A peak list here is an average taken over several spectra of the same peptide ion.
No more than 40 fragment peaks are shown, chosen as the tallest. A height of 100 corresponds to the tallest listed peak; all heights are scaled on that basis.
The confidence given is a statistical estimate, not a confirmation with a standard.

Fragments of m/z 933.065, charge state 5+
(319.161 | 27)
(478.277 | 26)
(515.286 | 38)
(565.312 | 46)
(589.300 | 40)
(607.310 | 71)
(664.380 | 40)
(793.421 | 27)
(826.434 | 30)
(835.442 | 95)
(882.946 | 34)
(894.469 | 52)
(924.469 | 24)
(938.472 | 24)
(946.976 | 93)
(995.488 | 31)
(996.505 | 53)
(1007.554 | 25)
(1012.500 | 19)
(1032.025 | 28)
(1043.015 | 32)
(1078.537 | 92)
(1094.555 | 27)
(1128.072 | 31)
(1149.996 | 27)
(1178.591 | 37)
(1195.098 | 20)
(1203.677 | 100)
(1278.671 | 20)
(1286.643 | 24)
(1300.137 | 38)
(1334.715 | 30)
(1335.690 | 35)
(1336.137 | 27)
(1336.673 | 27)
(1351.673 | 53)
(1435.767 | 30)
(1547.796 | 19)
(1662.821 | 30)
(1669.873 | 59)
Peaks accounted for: y_4 478.28; y_5 565.31; b_5-H2O 589.30; b_5 607.31; y_6 664.38; y_7 793.42; y_15-H2O(2+) 826.43; y_15(2+) 835.44; b_17(2+) 882.95; y_8 894.47; b_18-NH3(2+) 938.47; b_18(2+) 946.98; b_9 995.49; b_19(2+) 996.51; y_9 1007.55; b_20(2+) 1032.03; y_18(2+) 1043.02; y_19(2+) 1078.54; b_10 1094.56; y_20(2+) 1128.07; y_21(2+) 1178.59; b_24-H2O(2+) 1195.10; y_11 1203.68; b_12 1278.67; y_24(2+) 1300.14; y_12 1334.72; y_13 1435.77; y_15 1669.87
Best match: ESYKVPYGAVLAKGDGEQVAGGETVANWDPHTMPVITEVSGFVR
Match confidence: 99%
Molecular formula: C208H318N54O66S | Monoisotopic mass: 4660.2908 Da | Bonds covered: 22 of 43 | Order taken from the database: E1-V5, P6-A9, L11-A12, K13-E17, G21-E23, N27-D29, P30-H31, P34-V35, G41-R44

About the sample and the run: The sample material stems from Escherichia coli. Peptides were fragmented with HCD.